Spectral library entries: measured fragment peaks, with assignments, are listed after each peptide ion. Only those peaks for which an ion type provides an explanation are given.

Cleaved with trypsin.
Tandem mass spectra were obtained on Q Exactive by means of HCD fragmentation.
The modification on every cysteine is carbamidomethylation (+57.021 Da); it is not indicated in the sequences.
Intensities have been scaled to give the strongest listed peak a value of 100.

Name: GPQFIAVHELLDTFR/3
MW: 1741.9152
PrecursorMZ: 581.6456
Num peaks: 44
120.081 63 Imm-F
127.087 100 a2
137.070 7 b2-H2O
143.118 12 internal AV-CO
155.082 54 b2
157.133 6 internal IA-CO
158.092 8 y1-NH3
171.112 6 internal AV
175.119 42 y1
185.128 10 internal IA
226.118 18 internal PQ
233.165 33 internal FI-CO
237.135 22 internal VH
239.114 8 internal HE-CO
248.139 17 internal QF-CO
249.098 10 internal HE-H2O
261.160 30 internal FI
265.129 6 b3-H2O
267.109 33 internal HE
276.134 12 internal QF
283.140 15 b3
305.161 11 y2-NH3
308.171 8 internal AVH
322.188 11 y2
332.197 21 internal FIA
373.188 12 internal PQF
389.218 10 internal QFI
402.213 6 a4
421.254 7 internal IAVH
423.235 89 y3
430.207 6 b4
437.214 10 internal AVHE
515.768 48 y8(2+)
538.264 32 y4
600.822 9 y10(2+)
601.324 10 y10(2+) M+1
651.346 31 y5
764.431 65 y6
786.414 6 y13-NH3(2+)
875.464 10 y7-H2O
893.473 67 y7
1030.532 60 y8
1129.602 14 y9
1200.634 21 y10
Estimated confidence: 0.99

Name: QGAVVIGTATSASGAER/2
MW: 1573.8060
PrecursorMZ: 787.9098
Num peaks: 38
155.081 10 internal TA-H2O
158.092 7 a2
168.076 9 b2-H2O
169.060 5 b2-NH3
171.112 6 internal AV
173.091 7 internal TA
175.118 39 y1
186.087 28 b2
228.133 31 internal GAV
229.129 6 a3
239.113 21 b3-H2O
240.097 24 b3-NH3
257.123 78 b3
327.201 18 internal GAVV
328.197 17 a4
338.181 29 b4-H2O
339.164 54 b4-NH3
356.192 44 b4
358.170 45 y3-NH3
427.264 8 a5
432.219 6 y4
437.248 14 b5-H2O
438.233 19 b5-NH3
455.259 9 b5
519.249 6 y5
590.283 6 y6
677.320 12 y7
778.366 17 y8
778.902 6 p-H2O(2+)
849.401 18 y9
950.451 23 y10
989.459 13 y11-H2O
990.449 6 y11-NH3
1007.470 100 y11
1102.540 9 y12-H2O
1120.555 67 y12
1219.627 39 y13
1318.697 7 y14
Estimated confidence: 0.99

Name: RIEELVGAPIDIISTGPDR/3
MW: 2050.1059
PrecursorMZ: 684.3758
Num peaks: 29
155.081 12 internal GP
175.118 52 y1
183.149 40 internal PI-CO
185.165 11 internal LV-CO
201.123 19 internal IS
211.144 17 internal PI
213.160 11 internal LV
215.139 18 internal IE-CO
229.118 12 internal ID
243.133 13 internal IE
325.187 7 internal VGAP
326.171 100 internal PID
339.202 8 internal GAPI
370.173 11 y3-NH3
427.193 15 y4-NH3
439.254 17 internal PIDI
444.213 32 y4
545.266 24 y5
632.299 76 y6
740.430 17 b6
745.381 52 y7
797.448 44 b7
840.495 50 a8
858.464 21 y8
868.488 81 b8
973.491 34 y9
1086.579 8 y10
1183.634 11 y11
1193.645 49 b11
Estimated confidence: 0.90
Could also be: RIEEVLGAPIDIISTGPDR - 0.05

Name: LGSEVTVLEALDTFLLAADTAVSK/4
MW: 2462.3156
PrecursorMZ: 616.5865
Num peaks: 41
171.113 20 b2
173.092 20 internal TA
185.128 34 internal AL
199.071 25 internal SE-H2O
199.180 15 internal LL-CO
201.086 15 internal EA
201.123 27 internal VT
215.139 22 internal LE-CO
216.135 20 y2-H2O
217.082 29 internal SE
221.130 13 internal TF-CO
227.176 16 internal LL
229.118 18 internal EV
234.145 78 y2
240.134 18 b3-H2O
243.134 36 internal LE
249.124 16 internal TF
261.159 17 internal FL
270.109 29 internal ADT-H2O
272.161 13 internal TAV
288.120 22 internal ADT
333.213 35 y3
346.138 34 internal DTF-H2O
359.157 22 internal AADT
362.207 14 internal TFL
364.149 18 internal DTF
373.170 13 internal GSEV
387.188 31 b4
404.251 22 y4
468.242 20 b5-H2O
477.234 17 internal LDTF
505.295 44 y5
569.293 48 b6-H2O
587.307 20 b6
620.321 36 y6
668.362 43 b7-H2O
686.371 27 b7
691.362 78 y7
762.396 100 y8
799.459 13 b8
875.486 50 y9
Estimated confidence: 0.99

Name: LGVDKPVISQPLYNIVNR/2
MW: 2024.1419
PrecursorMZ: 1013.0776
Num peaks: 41
157.098 4 internal GV
169.135 12 internal PV-CO
171.114 13 b2
175.120 14 y1
183.114 5 internal IS-H2O
183.150 6 internal PL-CO
187.109 4 internal VD-CO
197.130 16 internal PV
201.125 21 internal IS
211.146 5 internal PL
215.104 5 internal VD
216.100 5 internal SQ
226.120 54 internal QP
244.131 44 internal DK
270.183 10 b3
272.125 11 internal GVD
289.164 5 y2
310.214 8 internal PVI
343.201 4 internal VDK
357.217 4 a4
385.211 32 b4
388.234 4 y3
400.224 3 internal GVDK
488.253 4 internal PLYN
495.298 7 b5-H2O
501.318 4 y4
513.307 9 b5
615.362 5 y5
709.427 6 b7
778.427 5 y6
820.985 5 y14(2+)
822.515 5 b8
891.504 11 y7
971.537 4 y8-NH3
988.565 42 y8
1116.629 10 y9
1203.658 38 y10
1316.746 19 y11
1415.811 9 y12
1495.838 5 y13-NH3
1512.865 100 y13
Estimated confidence: 0.99